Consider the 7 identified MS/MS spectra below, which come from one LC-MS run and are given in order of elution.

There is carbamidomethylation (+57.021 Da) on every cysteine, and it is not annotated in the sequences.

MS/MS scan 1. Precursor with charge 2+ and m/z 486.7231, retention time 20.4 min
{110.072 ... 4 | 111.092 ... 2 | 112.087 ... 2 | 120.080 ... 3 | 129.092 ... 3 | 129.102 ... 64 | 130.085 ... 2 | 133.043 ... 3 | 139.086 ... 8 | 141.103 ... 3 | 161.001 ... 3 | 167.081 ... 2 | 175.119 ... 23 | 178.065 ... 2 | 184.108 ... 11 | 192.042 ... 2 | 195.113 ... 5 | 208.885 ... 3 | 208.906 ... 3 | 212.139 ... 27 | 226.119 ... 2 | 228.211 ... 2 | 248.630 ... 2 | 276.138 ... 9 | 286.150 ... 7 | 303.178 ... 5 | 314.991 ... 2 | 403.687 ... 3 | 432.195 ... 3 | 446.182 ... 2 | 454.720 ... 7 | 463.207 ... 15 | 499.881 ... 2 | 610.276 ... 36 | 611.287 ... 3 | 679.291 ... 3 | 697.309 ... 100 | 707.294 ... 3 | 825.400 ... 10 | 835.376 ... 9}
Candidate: M[Oxidation]KSFCQR
Probability: 99%
From protein: Glucose-6-phosphate isomerase (GPI, P06744)
Organism: Homo sapiens
Assignments:
175.119  y1
303.178  y2
463.207  y3
610.276  y4
697.309  y5
825.400  y6
276.138  b2
286.150  y2-NH3
446.182  y3-NH3
212.139  b2-CH4SO
112.087  immonium R-NH3
120.080  immonium F
133.043  immonium C(cam)

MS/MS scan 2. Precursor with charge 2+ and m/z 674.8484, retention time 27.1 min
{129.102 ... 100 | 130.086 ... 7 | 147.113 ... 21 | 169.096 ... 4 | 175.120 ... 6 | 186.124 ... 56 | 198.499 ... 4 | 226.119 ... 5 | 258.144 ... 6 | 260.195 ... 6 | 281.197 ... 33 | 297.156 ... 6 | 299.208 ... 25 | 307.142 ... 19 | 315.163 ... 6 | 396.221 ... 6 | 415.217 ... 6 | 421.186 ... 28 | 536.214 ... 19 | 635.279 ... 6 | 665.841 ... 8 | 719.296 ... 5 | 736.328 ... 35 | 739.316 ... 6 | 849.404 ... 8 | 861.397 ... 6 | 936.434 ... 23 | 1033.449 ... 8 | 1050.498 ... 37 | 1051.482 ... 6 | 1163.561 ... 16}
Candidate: GKINSITVDNCK
Probability: 99%
From protein: Adenylyl cyclase-associated protein 1 (CAP1, Q01518)
Organism: Homo sapiens
Assignments:
147.113  y1
307.142  y2
421.186  y3
536.214  y4
635.279  y5
736.328  y6
849.404  y7
936.434  y8
1050.498  y9
1163.561  y10
186.124  b2
299.208  b3
129.102  y1-H2O
130.086  y1-NH3
719.296  y6-NH3
1033.449  y9-NH3
169.096  b2-NH3
281.197  b3-H2O
396.221  b4-NH3
665.841  p-H2O++
297.156  INS-H2O internal
315.163  INS internal

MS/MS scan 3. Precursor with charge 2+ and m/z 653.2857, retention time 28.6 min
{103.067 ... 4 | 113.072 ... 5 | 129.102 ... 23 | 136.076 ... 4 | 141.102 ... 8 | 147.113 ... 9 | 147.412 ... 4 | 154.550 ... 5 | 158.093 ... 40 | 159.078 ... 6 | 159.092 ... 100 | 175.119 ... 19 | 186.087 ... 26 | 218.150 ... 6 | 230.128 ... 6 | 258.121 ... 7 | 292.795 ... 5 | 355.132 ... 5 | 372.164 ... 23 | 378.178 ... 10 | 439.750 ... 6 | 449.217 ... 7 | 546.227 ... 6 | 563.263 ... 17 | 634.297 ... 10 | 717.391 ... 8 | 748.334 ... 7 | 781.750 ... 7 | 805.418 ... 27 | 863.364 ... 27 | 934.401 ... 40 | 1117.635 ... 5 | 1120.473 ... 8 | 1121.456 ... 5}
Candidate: NAWADNANACAK
Probability: 99%
From protein: Phosphatidylinositol-3-phosphatase SAC1 (SACM1L, Q9NTJ5)
Organism: Homo sapiens
Assignments:
147.113  y1
218.150  y2
378.178  y3
449.217  y4
563.263  y5
634.297  y6
748.334  y7
863.364  y8
934.401  y9
1120.473  y10
186.087  b2
372.164  b3
129.102  y1-H2O
546.227  y5-NH3
158.093  a2
230.128  AW-CO internal
258.121  AW internal
159.092  immonium W

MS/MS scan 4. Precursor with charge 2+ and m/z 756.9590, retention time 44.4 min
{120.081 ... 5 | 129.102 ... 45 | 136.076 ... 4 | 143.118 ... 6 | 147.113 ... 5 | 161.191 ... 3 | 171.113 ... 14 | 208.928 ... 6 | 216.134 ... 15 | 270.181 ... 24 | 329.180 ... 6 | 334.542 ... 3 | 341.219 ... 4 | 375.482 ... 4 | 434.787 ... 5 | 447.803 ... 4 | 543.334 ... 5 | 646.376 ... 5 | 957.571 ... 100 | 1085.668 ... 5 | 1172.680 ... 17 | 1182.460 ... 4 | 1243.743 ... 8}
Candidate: GLVASKPTLATLSVR
Probability: 90%
From protein: Nischarin (NISCH, Q9Y2I1)
Organism: Homo sapiens
Assignments:
646.376  y6
957.571  y9
1085.668  y10
543.334  y10++
1172.680  y11
1243.743  y12
171.113  b2
270.181  b3
341.219  b4
143.118  a2
216.134  SK internal

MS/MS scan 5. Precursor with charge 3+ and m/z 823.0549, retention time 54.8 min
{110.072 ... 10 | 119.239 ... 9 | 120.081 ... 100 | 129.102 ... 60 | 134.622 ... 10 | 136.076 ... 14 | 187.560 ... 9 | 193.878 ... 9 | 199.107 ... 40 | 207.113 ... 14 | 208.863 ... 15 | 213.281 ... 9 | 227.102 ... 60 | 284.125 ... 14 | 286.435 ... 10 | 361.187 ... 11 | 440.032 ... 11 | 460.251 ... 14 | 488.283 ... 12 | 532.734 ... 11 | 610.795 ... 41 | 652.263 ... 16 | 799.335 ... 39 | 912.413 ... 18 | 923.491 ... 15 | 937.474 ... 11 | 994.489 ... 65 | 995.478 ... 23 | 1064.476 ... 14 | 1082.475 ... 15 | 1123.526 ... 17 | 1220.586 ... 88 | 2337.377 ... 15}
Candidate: EANAHEFITSFPEGYNTVVGER
Probability: 90%
From protein: Mitochondrial potassium channel ATP-binding subunit (ABCB8, Q9NUT2)
Organism: Homo sapiens
Assignments:
361.187  y3
460.251  y4
937.474  y8
994.489  y9
1123.526  y10
1220.586  y11
610.795  y11++
652.263  b6
799.335  b7
912.413  b8
1082.475  b10-H2O
199.107  PE-CO internal
227.102  PE internal
284.125  PEG internal
110.072  immonium H
120.081  immonium F
136.076  immonium Y

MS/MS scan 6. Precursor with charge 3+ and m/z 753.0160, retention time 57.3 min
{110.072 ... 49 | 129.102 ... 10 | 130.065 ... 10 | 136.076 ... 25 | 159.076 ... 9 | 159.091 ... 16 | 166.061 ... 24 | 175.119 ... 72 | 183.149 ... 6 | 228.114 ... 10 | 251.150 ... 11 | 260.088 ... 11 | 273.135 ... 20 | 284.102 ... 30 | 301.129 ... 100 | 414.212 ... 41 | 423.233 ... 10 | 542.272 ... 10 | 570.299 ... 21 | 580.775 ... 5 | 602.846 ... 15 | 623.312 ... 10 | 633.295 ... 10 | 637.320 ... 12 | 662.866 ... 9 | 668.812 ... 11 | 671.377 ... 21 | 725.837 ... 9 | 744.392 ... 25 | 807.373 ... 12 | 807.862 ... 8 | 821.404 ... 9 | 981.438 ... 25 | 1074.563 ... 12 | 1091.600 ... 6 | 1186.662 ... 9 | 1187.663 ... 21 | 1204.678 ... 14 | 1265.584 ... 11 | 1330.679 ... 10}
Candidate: ASDGSLLYNAGNICNHFFTR
Probability: 90%
From protein: UDP-N-acetylhexosamine pyrophosphorylase-like protein 1 (UAP1L1, Q3KQV9)
Organism: Homo sapiens
Assignments:
175.119  y1
423.233  y3
570.299  y4
821.404  y6
981.438  y7
1265.584  y10
633.295  y10++
668.812  y11++
725.837  y12++
159.076  b2
260.088  SDG internal
110.072  immonium H
136.076  immonium Y

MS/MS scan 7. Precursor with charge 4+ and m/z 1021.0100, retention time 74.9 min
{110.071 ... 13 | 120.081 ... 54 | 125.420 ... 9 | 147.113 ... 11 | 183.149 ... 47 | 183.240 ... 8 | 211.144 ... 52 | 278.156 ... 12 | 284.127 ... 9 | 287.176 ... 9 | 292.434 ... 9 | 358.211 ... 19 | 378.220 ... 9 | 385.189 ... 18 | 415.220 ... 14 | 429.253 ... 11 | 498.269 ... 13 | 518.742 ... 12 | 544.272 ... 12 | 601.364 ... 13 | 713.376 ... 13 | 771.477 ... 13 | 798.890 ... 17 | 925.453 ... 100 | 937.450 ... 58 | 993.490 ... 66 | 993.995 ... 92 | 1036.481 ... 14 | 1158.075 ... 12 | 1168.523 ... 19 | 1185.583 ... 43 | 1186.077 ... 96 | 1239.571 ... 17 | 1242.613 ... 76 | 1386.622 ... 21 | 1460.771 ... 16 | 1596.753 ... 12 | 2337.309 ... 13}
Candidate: AFITHGGANGIYEAIYHGIPM[Oxidation]VGVPLFADQPDNIAHMK
Probability: 90%
From protein: UDP-glucuronosyltransferase 2B4 (UGT2B4, P06133)
Organism: Homo sapiens
Assignments:
147.113  y1
278.156  y2
415.220  y3
713.376  y6
925.453  y8
1168.523  y10
1239.571  y11
1386.622  y12
1596.753  y14
798.890  y14++
993.490  b19++
1036.481  y9-NH3
518.742  y9-NH3++
1185.583  b12-NH3
183.149  IP-CO internal
211.144  IP internal
358.211  PLF internal
544.272  PLFAD internal
110.071  immonium H
120.081  immonium F
993.995  b19++ 13C

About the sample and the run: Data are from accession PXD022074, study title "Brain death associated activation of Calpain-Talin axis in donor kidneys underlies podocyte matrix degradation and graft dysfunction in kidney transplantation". Taxonomy: Homo sapiens. The sample: run type: fraction series; material: kidney cortex biopsy, pooled; fraction: gel slice 12. The sample was digested using trypsin. Instrument of acquisition: Q Exactive HF.